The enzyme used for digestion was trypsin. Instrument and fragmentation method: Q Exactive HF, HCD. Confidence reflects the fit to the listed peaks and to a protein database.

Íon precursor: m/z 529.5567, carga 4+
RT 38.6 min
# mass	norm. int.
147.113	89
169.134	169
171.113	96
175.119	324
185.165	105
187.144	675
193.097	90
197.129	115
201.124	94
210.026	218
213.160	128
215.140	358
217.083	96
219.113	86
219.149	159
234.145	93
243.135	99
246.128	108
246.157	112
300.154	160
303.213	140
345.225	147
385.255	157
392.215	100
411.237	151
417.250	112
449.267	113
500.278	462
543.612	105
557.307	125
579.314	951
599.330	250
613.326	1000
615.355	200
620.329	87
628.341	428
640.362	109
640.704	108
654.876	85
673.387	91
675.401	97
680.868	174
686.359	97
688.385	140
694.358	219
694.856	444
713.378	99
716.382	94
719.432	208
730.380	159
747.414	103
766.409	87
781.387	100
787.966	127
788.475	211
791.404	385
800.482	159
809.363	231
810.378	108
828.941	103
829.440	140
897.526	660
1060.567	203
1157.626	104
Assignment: PVGSTVHGIELKPGKGAQIAR - probable
Modifications: none
Elemental formula: C93H159N29O27
Calculated mass: 2114.1960 Da
Precursor mass error: +0.8 ppm
Matched intensity: 19%
Cleavages seen: 9 of 20
Cleavage: one end was not made by the enzyme
Stretches of unproven order: G3-V6, G8-K12, G14-K15, G16-I19
Fragment annotation: y(9) = 897.53, y(1) = 175.12, y(14)++ = 719.43, y(6) = 615.36, a(2) = 169.13, y(8) = 800.48, y(15)++ = 787.97, b(2) = 197.13, y(9)++ = 449.27, y(2) = 246.16, y(19)+++ = 640.36, y(20)+++ = 673.39